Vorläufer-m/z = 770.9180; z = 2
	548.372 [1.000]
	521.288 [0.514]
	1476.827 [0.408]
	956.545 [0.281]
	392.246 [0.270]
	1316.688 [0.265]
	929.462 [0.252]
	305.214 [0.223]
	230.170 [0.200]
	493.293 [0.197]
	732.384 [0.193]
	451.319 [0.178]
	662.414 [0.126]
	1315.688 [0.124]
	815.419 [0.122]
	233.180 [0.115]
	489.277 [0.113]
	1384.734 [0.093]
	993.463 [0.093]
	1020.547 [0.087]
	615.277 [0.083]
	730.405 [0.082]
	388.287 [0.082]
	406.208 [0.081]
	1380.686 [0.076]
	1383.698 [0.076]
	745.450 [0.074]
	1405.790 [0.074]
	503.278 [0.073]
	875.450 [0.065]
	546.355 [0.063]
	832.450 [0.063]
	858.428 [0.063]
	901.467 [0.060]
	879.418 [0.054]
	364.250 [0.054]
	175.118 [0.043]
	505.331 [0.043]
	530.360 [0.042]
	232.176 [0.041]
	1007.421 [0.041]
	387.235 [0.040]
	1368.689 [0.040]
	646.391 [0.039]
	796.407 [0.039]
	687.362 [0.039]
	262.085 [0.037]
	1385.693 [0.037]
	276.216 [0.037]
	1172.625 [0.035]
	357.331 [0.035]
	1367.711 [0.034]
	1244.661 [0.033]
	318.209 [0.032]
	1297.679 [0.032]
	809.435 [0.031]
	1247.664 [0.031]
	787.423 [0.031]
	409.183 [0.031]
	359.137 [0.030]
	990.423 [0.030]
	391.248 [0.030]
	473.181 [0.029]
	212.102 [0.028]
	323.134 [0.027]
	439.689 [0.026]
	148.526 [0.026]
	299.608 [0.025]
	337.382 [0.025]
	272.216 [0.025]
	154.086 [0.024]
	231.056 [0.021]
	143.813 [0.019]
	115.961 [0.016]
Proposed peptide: [TMTpro]-SEPNM[Oxidation]NPK[TMTpro] - secure
PTMs: a TMTpro tag on the N-terminus, oxidation on M5 and a TMTpro tag on K8; Formula: C53[13C]14H111N13[15N]4O21S; Precursor error: +0.1 ppm; Source protein: Myoferlin (Myof, Q69ZN7); Taxon: Mus musculus; Neutral mass: 1539.821 Da; Order not shown by the fragments: P3-N4
Ion assignments: 451.319 y1 | 548.372 y2 | 662.414 y3 | 1020.547 y6 | 392.246 b1 | 521.288 b2 | 732.384 b4 | 879.418 b5 | 993.463 b6 | 530.360 y2-H2O | 745.450 y4-CH4SO | 956.545 y6-CH4SO | 503.278 b2-H2O | 815.419 b5-CH4SO | 929.462 b6-CH4SO | 364.250 a1 | 493.293 a2 | 359.137 int PNM[Oxidation] | 473.181 int PNM[Oxidation]N | 305.214 whole tag

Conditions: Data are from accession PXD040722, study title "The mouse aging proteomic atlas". The biological material was derived from Mus musculus. Recorded for this sample: strain: C57BL/6J; genotype: wild type; mixed in run: ages 6, 15, 24 and 30 months. Protease for the digest: trypsin. Instrument for these spectra: Orbitrap Fusion Lumos.